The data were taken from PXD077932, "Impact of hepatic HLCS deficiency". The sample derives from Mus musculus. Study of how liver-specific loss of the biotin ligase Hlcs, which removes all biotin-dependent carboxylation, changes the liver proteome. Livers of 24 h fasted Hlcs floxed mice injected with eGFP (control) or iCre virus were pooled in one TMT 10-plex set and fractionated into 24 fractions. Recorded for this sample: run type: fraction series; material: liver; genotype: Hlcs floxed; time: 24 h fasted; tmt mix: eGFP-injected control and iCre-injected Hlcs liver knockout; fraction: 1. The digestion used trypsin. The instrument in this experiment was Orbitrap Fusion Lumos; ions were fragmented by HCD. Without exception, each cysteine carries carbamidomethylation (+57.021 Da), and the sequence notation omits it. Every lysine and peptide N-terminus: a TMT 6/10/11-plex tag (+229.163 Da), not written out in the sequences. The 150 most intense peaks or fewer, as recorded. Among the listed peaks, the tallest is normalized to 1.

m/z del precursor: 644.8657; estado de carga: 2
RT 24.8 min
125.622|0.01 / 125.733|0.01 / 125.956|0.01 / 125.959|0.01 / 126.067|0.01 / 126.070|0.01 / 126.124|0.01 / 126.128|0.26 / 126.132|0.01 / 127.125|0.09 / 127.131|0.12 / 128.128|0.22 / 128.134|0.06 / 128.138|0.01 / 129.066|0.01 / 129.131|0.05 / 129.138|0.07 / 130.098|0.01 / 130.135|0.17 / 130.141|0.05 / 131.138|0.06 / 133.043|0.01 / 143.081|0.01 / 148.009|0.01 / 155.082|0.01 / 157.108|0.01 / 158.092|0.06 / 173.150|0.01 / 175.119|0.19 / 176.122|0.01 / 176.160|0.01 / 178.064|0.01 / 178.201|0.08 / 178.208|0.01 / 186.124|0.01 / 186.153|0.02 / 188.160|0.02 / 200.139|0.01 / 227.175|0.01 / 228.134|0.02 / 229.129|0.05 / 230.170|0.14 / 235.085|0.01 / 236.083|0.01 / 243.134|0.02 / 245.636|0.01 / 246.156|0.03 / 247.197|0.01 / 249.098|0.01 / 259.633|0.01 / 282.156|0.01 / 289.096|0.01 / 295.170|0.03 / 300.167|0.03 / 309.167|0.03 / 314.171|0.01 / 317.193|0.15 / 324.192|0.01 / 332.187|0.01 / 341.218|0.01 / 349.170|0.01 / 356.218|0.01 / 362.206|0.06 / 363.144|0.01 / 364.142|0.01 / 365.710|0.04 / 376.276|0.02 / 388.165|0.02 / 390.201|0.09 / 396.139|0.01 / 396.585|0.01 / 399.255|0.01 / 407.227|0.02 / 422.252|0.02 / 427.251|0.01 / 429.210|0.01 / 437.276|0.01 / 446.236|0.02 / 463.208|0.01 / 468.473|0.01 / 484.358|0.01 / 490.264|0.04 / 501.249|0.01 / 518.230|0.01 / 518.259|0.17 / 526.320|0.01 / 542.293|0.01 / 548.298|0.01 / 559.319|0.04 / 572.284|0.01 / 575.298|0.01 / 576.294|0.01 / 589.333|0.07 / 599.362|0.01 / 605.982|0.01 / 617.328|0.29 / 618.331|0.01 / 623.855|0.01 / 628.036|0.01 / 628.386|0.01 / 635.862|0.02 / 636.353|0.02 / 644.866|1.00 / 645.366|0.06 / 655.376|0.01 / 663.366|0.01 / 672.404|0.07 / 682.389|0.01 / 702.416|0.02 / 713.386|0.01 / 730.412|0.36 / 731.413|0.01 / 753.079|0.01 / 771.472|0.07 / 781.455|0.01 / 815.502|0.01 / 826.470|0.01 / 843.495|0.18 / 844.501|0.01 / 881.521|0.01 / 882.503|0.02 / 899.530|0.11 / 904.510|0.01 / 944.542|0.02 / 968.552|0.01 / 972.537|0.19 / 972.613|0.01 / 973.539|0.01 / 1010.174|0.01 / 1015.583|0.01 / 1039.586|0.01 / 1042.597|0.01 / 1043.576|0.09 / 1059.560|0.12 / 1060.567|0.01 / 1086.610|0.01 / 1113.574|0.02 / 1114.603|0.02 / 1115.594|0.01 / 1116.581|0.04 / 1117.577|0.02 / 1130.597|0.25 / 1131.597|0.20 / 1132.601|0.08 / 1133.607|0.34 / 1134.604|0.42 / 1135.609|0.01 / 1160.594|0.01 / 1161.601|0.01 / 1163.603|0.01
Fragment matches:
y1 +R	175.119
y2 +A	246.156
y3 +A	317.193
y4 +E	446.236
y5 +L	559.319
y6 +L	672.404
y7 +V	771.472
y8 +Q	899.530
b1 +C	390.201
b2 +Q	518.259
b3 +V	617.328
b4 +L	730.412
b5 +L	843.495
b6 +E	972.537
b7 +A	1043.576
b8 +A	1114.603
y1-H2O	157.108
y1-NH3	158.092
y2-NH3	229.129
y3-NH3	300.167
y4-NH3	429.210
y5-NH3	542.293
y6-NH3	655.376
y8-H2O	881.521
y8-NH3	882.503
b4-NH3	713.386
b5-NH3	826.470
a1	362.206
a2	490.264
a3	589.333
a4	702.416
a5	815.502
a6	944.542
a7	1015.583
a8	1086.610
precursor-H2O++	635.862
precursor-NH3++	636.353
precursor++	644.866
int. AA	143.081
int. QV-CO	200.139
int. LL	227.175
int. QV	228.134
int. LE	243.134
int. LEA	314.171
int. QVL	341.218
int. LLE	356.218
immonium C(cam)	133.043
tag ion	230.170
reporter ion	126.124
reporter ion	126.128
reporter ion	126.132
reporter ion	127.125
reporter ion	127.131
reporter ion	128.128
reporter ion	128.134
reporter ion	128.138
reporter ion	129.131
reporter ion	129.138
reporter ion	130.135
reporter ion	130.141
reporter ion	131.138
y1 isotope	176.122
b3 isotope	618.331
precursor++ isotope	645.366
b4 isotope	731.413
b5 isotope	844.501
b6 isotope	973.539
Possible peptides:
1. CQVLLEAAR (99%)
Mods: only the fixed ones | Molecular formula: C52[13C]4H98N15[15N]O16S | Monoisotopic mass: 1287.7172 Da | Share of listed intensity explained: 69% | Taxon: Mus musculus